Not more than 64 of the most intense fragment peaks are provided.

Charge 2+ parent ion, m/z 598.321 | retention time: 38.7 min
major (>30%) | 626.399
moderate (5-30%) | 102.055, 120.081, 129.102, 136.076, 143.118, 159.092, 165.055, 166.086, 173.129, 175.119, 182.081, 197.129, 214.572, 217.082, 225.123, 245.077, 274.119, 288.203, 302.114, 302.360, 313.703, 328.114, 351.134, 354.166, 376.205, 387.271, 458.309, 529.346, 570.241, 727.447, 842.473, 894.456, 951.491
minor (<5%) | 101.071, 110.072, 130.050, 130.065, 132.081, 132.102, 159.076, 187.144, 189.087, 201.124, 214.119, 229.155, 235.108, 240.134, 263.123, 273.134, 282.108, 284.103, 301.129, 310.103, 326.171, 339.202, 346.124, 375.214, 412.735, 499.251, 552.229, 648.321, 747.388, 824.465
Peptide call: [Gln->pyro-Glu]-QLEDTPAAVLR
ID confidence: high, 99%
Modifications: cyclisation to pyroglutamate on the N-terminus | Molecular formula: C52H86N14O18 | Monoisotopic mass: 1194.6245 Da | Matched intensity: 58% | Measured neutral mass: 1194.627 Da
Explained peaks: y(6)+ (626.399), int. DT (217.082), b(5)+ (570.241), b(2)+ (225.123), a(2)+ (197.129), y(2)+ (288.203), immonium E (102.055), y(1)+ (175.119), y(4)+ (458.309), y(7)+ (727.447), int. EDT-H2O (328.114), y(3)+ (387.271), y(8)+ (842.473), y(5)+ (529.346), y(6)++ (313.703), int. ED (245.077), b(3)+ (354.166), immonium Q (101.071), int. DT-CO (189.087), y(8)-H2O+ (824.465), y(8)-H2O++ (412.735), a(3)+ (326.171), int. EDT (346.124), int. PAA (240.134), b(5)-H2O+ (552.229), int. PAAV (339.202)

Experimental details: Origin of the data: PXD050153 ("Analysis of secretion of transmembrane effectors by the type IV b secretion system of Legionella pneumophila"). Source organism: Legionella pneumophila. Protease used: trypsin. Tandem mass spectra were obtained on Q Exactive by means of HCD fragmentation.